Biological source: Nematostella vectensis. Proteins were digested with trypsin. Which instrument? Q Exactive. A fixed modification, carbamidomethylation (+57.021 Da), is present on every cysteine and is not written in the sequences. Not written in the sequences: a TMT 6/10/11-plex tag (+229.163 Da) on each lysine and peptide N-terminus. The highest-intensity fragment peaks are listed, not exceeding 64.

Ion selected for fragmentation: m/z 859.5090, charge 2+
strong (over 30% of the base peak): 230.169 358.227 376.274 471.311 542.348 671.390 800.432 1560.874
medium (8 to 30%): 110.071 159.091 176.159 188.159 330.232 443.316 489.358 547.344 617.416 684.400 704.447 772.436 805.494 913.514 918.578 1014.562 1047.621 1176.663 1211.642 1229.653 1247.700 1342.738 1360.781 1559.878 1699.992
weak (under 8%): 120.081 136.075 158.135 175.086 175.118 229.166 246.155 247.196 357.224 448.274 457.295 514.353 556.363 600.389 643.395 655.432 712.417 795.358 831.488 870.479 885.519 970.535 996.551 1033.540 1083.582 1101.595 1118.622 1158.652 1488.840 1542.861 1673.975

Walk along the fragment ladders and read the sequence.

The precursor is at m/z 859.5090, its charge is 2+, and its neutral mass is 1717.003 Da.

y ions, from the C-terminus, starting at water plus a proton (19.018):
y1 376.274: +357.256 = K(+229.16)
y2 489.358: +113.084 = L/I
y3 617.416: +128.058 = Q
y4 704.447: +87.031 = S
y5 805.494: +101.047 = T
y6 918.578: +113.084 = L/I
y7 1047.621: +129.043 = E
y8 1176.663: +129.042 = E
y9 1247.700: +71.037 = A
y10 1360.781: +113.081 = L/I
Step from the last y ion to MH+: 357.23 = Q with the terminal +229.16

From the N-terminus, the b series, with one proton (1.007) as its origin:
b1 358.227: +357.220 = Q with the terminal +229.16
b2 471.311: +113.084 = L/I
b3 542.348: +71.037 = A
b4 671.390: +129.042 = E
b5 800.432: +129.042 = E
b6 913.514: +113.082 = L/I
b7 1014.562: +101.048 = T
b8 1101.595: +87.033 = S
b9 1229.653: +128.058 = Q
b10 1342.738: +113.085 = L/I
Interval from the last b ion to the full peptide (MH+ less H2O): 357.26 = K(+229.16)

Match = QLAEELTSQIK, mass (calc.) = 1717.003 Da. The masses do not tell L from I, so that choice is not read from the ladders.

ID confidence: confident, 99%
Fragment annotation: {"230.169": "intact tag", "330.232": "a1", "358.227": "b1", "376.274": "y1", "443.316": "a2", "471.311": "b2", "489.358": "y2", "514.353": "a3", "542.348": "b3", "600.389": "y3-NH3", "617.416": "y3", "643.395": "a4", "671.390": "b4", "704.447": "y4", "772.436": "a5", "800.432": "b5", "805.494": "y5", "885.519": "a6", "913.514": "b6", "918.578": "y6", "996.551": "b7-H2O", "1014.562": "b7", "1047.621": "y7", "1083.582": "b8-H2O", "1101.595": "b8", "1158.652": "y8-H2O", "1176.663": "y8", "1211.642": "b9-H2O", "1229.653": "b9", "1247.700": "y9", "1342.738": "b10", "1360.781": "y10"}